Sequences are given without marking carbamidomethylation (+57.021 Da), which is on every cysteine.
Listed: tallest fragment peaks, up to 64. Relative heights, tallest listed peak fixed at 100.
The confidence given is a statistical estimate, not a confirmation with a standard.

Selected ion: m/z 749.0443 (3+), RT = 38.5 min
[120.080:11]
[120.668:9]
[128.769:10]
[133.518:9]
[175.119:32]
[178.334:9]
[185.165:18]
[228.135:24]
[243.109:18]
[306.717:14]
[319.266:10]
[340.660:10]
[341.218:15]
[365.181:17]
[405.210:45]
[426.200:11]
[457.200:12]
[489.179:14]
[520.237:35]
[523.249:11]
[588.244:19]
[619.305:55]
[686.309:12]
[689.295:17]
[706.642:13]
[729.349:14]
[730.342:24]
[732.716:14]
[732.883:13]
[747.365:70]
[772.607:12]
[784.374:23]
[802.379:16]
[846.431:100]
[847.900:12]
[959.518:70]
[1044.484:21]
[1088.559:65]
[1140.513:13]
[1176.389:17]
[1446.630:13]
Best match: MGGDQVTIQNLEIVQVDTER
Assignment confidence: firm
Mods: none
Calculated monoisotopic mass: 2244.1056 Da
Precursor error: +2.4 ppm
Share of listed intensity explained: 73%
Bonds covered: 13 of 19
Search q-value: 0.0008
Observed mass: 2244.111 Da
Explained peaks:
[120.080:11] = n/a
[120.668:9] = n/a
[128.769:10] = n/a
[133.518:9] = n/a
[175.119:32] = y1
[178.334:9] = n/a
[185.165:18] = n/a
[228.135:24] = int QV
[243.109:18] = int QN
[306.717:14] = n/a
[319.266:10] = n/a
[340.660:10] = n/a
[341.218:15] = int IVQ
[365.181:17] = y6-H2O^2
[405.210:45] = y3
[426.200:11] = n/a
[457.200:12] = n/a
[489.179:14] = b5
[520.237:35] = y4
[523.249:11] = n/a
[588.244:19] = b6
[619.305:55] = y5
[686.309:12] = n/a
[689.295:17] = b7
[706.642:13] = n/a
[729.349:14] = y6-H2O
[730.342:24] = y6-NH3
[732.716:14] = n/a
[732.883:13] = n/a
[747.365:70] = y6
[772.607:12] = n/a
[784.374:23] = b8-H2O
[802.379:16] = b8
[846.431:100] = y7
[847.900:12] = n/a
[959.518:70] = y8
[1044.484:21] = b10
[1088.559:65] = y9
[1140.513:13] = n/a
[1176.389:17] = n/a
[1446.630:13] = n/a

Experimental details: Digestion of the proteins employed trypsin. The instrument in this experiment was Q Exactive HF; ions were fragmented by HCD.